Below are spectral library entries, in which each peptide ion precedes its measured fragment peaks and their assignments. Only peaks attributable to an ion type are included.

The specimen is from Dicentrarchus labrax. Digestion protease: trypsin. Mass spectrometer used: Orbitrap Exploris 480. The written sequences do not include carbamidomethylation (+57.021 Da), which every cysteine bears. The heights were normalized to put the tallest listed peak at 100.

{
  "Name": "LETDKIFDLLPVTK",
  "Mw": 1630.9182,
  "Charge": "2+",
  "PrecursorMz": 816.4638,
  "peaks": {"120.081": [21.7, "imm F"], "129.102": [54.5, "y1-H2O"], "130.086": [9.0, "y1-NH3"], "147.113": [17.7, "y1"], "169.133": [10.1, "int(PV-CO)"], "197.128": [12.5, "int(PV)"], "215.139": [21.6, "a2"], "230.150": [9.2, "y2-H2O"], "233.165": [9.3, "int(IF-CO)"], "243.134": [29.3, "b2"], "244.130": [10.1, "int(DK)"], "248.160": [50.0, "y2"], "261.160": [4.8, "int(IF)"], "298.176": [16.1, "int(PVT)"], "327.167": [5.3, "int(TDK-H2O)"], "344.183": [4.9, "b3"], "345.178": [11.2, "int(TDK)"], "347.229": [4.7, "y3"], "376.186": [13.4, "int(IFD)"], "426.272": [5.7, "y4-H2O"], "444.282": [100.0, "y4"], "458.263": [6.1, "y8-NH3++"], "459.206": [8.4, "b4"], "489.271": [5.9, "int(IFDL)"], "557.367": [10.5, "y5"], "569.295": [6.5, "b5-H2O"], "670.451": [12.5, "y6"], "682.377": [8.3, "b6-H2O"], "695.404": [10.5, "y12++"], "700.388": [25.5, "b6"], "759.924": [4.7, "y13++"], "785.479": [12.3, "y7"], "807.467": [6.0, "precursor-H2O++"], "847.457": [7.0, "b7"], "932.545": [45.7, "y8"], "962.484": [13.8, "b8"], "1045.631": [27.6, "y9"], "1057.554": [5.7, "b9-H2O"], "1075.567": [21.2, "b9"], "1160.655": [4.2, "a10"], "1170.645": [6.0, "b10-H2O"], "1173.729": [6.8, "y10"], "1188.651": [27.0, "b10"], "1288.752": [6.1, "y11"], "1384.773": [4.4, "b12"], "1389.804": [8.6, "y12"]}
}
Probability correct: 0.99

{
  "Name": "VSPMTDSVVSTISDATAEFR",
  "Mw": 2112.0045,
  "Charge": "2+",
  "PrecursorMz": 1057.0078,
  "peaks": {"120.081": [100.0, "imm F"], "175.119": [39.7, "y1"], "445.174": [34.2, "int(PMTD)"], "613.262": [21.6, "b6-H2O"], "631.282": [17.7, "b6"], "694.349": [19.1, "y6"], "896.407": [29.3, "y8"], "1009.491": [22.1, "y9"], "1110.543": [20.5, "y10"], "1197.580": [80.3, "y11"], "1296.647": [84.8, "y12"], "1395.701": [23.6, "y13"], "1482.755": [20.4, "y14"], "1597.792": [17.1, "y15"], "1698.813": [17.8, "y16"]}
}
Probability correct: 0.99

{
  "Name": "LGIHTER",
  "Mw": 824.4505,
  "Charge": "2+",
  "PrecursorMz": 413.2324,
  "peaks": {"143.118": [14.3, "a2"], "158.092": [1.3, "y1-NH3"], "171.113": [12.8, "b2"], "175.119": [23.6, "y1"], "223.154": [2.0, "int(IH-CO)"], "231.097": [1.3, "int(TE)"], "239.114": [3.3, "int(HT)"], "251.150": [5.0, "int(IH)"], "262.632": [28.0, "y4-H2O++"], "266.187": [1.9, "b3-H2O"], "271.638": [100.0, "y4++"], "304.162": [6.9, "y2"], "308.172": [4.1, "int(GIH)"], "319.174": [6.5, "y5-H2O++"], "328.179": [18.8, "y5++"], "347.685": [8.2, "y6-H2O++"], "356.690": [53.7, "y6++"], "368.156": [1.1, "int(HTE)"], "387.199": [2.1, "y3-H2O"], "388.182": [1.6, "y3-NH3"], "393.260": [5.7, "a4"], "404.227": [9.7, "precursor-H2O++"], "405.209": [48.9, "y3"], "409.220": [1.2, "int(GIHT)"], "421.256": [4.0, "b4"], "524.257": [6.4, "y4-H2O"], "542.268": [79.5, "y4"], "655.352": [13.0, "y5"], "694.359": [1.7, "y6-H2O"], "695.351": [2.6, "y6-NH3"], "712.374": [44.3, "y6"]}
}
Probability correct: 0.99